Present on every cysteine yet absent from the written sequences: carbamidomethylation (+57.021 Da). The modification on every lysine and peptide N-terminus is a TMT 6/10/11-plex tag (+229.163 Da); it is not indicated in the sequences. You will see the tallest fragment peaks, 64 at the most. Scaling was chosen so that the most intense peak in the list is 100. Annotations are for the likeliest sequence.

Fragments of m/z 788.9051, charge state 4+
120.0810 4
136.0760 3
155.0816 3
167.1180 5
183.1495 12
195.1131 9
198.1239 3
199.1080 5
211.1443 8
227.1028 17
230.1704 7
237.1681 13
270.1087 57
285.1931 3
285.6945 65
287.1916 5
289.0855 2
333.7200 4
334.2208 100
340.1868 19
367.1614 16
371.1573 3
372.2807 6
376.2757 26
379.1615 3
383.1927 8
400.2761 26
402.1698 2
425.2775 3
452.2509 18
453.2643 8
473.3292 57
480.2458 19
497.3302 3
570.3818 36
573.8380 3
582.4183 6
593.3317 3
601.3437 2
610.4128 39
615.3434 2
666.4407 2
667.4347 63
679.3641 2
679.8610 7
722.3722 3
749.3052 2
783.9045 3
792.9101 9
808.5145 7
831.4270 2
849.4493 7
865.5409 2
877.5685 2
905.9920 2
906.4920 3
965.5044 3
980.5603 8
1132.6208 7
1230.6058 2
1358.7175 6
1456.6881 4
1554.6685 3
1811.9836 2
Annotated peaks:
int. PG: 155.0816
int. PP-CO: 167.1180
int. IP-CO: 183.1495
int. PP: 195.1131
int. PT: 199.1080
int. IP: 211.1443
int. PE: 227.1028
tag ion: 230.1704
y2++: 237.1681
int. PGD: 270.1087
y3++: 285.6945
b1: 287.1916
y4++: 334.2208
int. PEL: 340.1868
int. PGDP: 367.1614
int. PTGD: 371.1573
a2: 372.2807
y1: 376.2757
int. LPGD: 383.1927
b2: 400.2761
y2: 473.3292
int. PGDPL: 480.2458
b3: 497.3302
y3: 570.3818
y9++: 573.8380
a4: 582.4183
b4: 610.4128
y4: 667.4347
int. PEPELL: 679.3641
b6: 808.5145
b7: 865.5409
y6: 877.5685
b8: 980.5603
b10-H3PO4: 1230.6058
b12-H3PO4: 1456.6881
b12: 1554.6685
Call: GIPLPTGDT(ph)S(ph)PEPELLPGDPLPPPK (prob. 0.99)
Chemical formula: C132[13C]8H226N28[15N]2O47P2; Calculated monoisotopic mass: 3151.5901 Da; Intensity explained: 85%; Bond coverage: 14 of 24; Taxon: Mus musculus

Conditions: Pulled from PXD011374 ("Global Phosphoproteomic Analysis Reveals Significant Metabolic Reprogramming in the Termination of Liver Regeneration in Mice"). The sample originates from Mus musculus. Conditions of this sample: material: liver; extract: phosphopeptides (IMAC enrichment). Enzyme: trypsin. Measured on Q Exactive Plus (HCD).